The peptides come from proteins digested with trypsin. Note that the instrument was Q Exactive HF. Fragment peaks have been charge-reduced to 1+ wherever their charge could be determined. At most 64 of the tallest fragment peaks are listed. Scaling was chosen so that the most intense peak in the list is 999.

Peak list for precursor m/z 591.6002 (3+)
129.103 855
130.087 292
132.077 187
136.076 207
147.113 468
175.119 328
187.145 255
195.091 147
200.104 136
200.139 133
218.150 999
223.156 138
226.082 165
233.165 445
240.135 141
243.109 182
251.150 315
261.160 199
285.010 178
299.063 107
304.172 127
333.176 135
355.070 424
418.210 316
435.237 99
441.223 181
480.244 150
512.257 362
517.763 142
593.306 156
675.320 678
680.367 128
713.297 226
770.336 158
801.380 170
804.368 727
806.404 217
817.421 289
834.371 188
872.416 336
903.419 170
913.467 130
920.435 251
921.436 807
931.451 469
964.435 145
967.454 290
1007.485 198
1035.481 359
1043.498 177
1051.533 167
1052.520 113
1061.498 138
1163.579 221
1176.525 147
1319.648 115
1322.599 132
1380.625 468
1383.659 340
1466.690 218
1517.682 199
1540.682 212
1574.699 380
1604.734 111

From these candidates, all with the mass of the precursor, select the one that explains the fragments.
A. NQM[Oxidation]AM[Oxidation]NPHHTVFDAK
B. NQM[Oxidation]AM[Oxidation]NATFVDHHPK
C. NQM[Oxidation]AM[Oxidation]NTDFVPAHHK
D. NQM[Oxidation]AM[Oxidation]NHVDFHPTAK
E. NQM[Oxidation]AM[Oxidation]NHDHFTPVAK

Option: A; peptide: NQM[Oxidation]AM[Oxidation]NPHHTVFDAK.

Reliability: secure
Assignments: [(147.113, "y1"), (218.150, "y2"), (333.176, "y3"), (480.244, "y4"), (680.367, "y6"), (817.421, "y7"), (1051.533, "y9"), (1383.659, "y12"), (243.109, "b2"), (129.103, "y1-H2O"), (130.087, "y1-NH3"), (200.139, "y2-H2O"), (1319.648, "y12-CH4SO"), (1466.690, "y13-CH4SO"), (226.082, "b2-NH3")]